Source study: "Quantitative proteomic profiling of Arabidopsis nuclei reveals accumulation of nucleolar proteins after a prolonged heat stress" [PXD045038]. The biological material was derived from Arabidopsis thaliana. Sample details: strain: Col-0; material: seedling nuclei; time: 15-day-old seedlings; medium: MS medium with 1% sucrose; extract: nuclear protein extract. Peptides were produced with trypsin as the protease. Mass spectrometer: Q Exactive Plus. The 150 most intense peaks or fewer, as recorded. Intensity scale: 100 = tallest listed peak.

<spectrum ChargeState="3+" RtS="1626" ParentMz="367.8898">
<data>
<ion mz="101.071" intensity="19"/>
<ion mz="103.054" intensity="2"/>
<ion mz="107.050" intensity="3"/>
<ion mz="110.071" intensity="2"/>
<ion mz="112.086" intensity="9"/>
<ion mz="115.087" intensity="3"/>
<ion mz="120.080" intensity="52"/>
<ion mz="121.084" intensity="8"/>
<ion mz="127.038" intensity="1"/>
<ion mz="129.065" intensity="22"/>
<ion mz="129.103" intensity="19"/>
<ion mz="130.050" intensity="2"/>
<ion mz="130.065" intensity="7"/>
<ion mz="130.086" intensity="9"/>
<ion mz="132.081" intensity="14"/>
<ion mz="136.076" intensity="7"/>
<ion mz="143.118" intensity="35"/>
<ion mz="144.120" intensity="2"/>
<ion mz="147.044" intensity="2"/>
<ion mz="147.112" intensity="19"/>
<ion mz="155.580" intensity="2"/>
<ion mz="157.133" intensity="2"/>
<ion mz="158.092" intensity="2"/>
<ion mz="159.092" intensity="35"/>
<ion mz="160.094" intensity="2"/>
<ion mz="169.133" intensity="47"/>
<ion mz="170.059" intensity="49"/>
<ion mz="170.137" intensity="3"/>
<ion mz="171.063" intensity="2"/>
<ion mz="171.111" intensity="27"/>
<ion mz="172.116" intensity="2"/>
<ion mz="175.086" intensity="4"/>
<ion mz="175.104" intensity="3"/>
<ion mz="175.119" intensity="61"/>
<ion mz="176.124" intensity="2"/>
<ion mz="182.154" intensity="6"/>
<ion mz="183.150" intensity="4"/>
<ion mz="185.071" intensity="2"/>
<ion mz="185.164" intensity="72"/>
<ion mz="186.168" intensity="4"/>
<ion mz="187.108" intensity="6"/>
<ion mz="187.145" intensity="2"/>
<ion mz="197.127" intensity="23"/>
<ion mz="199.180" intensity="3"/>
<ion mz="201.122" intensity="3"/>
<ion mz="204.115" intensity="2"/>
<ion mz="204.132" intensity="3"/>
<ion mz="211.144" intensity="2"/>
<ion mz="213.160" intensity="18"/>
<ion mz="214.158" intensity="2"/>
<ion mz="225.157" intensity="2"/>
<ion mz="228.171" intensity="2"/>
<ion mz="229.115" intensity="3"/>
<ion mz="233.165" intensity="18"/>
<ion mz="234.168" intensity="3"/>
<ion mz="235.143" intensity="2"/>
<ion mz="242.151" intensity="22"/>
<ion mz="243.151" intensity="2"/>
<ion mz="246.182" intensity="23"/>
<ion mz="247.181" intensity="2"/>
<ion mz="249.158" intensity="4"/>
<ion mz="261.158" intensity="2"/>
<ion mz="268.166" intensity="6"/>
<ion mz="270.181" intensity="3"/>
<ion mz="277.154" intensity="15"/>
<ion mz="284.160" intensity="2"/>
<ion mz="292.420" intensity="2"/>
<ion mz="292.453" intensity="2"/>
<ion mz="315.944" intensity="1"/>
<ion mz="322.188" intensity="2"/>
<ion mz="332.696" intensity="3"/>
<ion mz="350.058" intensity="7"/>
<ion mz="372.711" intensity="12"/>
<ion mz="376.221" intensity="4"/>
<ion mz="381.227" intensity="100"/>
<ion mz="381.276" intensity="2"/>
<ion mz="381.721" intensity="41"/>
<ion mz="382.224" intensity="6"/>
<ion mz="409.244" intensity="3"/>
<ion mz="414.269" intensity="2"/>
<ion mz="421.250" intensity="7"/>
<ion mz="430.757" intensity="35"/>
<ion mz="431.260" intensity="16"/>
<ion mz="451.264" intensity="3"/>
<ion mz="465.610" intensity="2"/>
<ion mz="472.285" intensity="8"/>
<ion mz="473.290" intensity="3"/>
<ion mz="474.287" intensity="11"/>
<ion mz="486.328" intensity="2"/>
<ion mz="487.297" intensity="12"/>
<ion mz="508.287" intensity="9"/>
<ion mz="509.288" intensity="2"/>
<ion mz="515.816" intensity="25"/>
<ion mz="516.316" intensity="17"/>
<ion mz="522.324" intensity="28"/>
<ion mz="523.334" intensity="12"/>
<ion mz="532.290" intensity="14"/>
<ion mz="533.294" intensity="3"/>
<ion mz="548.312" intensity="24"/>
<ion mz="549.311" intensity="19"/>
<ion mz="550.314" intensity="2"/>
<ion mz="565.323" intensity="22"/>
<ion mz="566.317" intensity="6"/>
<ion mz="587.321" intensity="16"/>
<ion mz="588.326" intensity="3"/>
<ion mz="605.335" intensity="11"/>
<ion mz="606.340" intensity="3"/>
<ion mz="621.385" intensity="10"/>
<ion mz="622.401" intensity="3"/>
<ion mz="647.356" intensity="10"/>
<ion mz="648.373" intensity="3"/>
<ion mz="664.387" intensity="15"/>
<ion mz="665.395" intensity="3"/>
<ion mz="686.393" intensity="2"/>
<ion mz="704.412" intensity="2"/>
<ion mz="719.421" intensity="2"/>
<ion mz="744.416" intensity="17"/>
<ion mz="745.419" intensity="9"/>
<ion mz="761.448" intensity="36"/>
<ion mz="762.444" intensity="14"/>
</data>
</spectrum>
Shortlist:
1) AGIVPVSFRR: 0.25
2) AGIVPVAYRR: 0.15
Observed mass: 1100.648 Da
Peak identities for the first candidate:
y1: 175.12
y4: 565.32
y5: 664.39
y5^2: 332.70
y6: 761.45
y6^2: 381.23
y7^2: 430.76
y8^2: 487.30
y9^2: 515.82
b2: 129.07
b3: 242.15
y1-17: 158.09
y5-17: 647.36
y6-17: 744.42
y6-17^2: 372.71
a2: 101.07
a3: 214.16
int(GIV): 270.18
int(PVS): 284.16
immonium R-17: 112.09
immonium F: 120.08
immonium F+i: 121.08
y1+i: 176.12
y7^2+i: 431.26
y9^2+i: 516.32
y5+i: 665.40
y6-17+i: 745.42